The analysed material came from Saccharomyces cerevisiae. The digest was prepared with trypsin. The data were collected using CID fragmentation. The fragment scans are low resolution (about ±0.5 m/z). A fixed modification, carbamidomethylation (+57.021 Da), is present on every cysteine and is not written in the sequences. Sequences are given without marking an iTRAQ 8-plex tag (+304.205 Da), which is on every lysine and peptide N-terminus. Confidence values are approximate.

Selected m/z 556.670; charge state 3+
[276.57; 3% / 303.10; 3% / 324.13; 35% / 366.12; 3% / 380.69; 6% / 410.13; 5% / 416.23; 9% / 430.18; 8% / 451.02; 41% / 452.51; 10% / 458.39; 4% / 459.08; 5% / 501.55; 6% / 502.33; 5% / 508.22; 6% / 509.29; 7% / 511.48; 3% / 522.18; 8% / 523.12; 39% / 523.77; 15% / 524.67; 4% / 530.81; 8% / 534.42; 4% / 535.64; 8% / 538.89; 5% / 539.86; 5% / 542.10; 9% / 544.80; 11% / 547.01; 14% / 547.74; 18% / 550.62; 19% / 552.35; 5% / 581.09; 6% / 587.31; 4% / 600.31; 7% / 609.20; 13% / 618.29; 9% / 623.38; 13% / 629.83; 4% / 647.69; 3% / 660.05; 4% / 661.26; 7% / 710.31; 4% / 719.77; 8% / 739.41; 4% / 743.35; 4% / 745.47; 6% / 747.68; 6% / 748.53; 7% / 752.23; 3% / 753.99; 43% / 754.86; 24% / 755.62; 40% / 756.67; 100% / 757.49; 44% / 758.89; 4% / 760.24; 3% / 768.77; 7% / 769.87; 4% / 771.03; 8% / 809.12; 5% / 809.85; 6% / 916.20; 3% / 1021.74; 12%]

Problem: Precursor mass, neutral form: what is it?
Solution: With 1.00728 as the proton mass, (m/z − 1.00728) × 3 = 1666.988 Da.

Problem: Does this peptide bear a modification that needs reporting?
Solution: Nope.

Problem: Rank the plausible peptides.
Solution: RADLVGEATK 98%

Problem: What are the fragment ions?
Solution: 324.13 is b(3) 2+, 430.18 is b(5) 2+, 451.02 is y(1), 511.48 is y(7) 2+, 523.12 is b(7) 2+, 534.42 is y(2)-H2O, 552.35 is y(2), 609.20 is b(9) 2+, 623.38 is y(3), 1021.74 is y(7)

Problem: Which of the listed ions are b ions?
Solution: b3, b5, b7 and b9.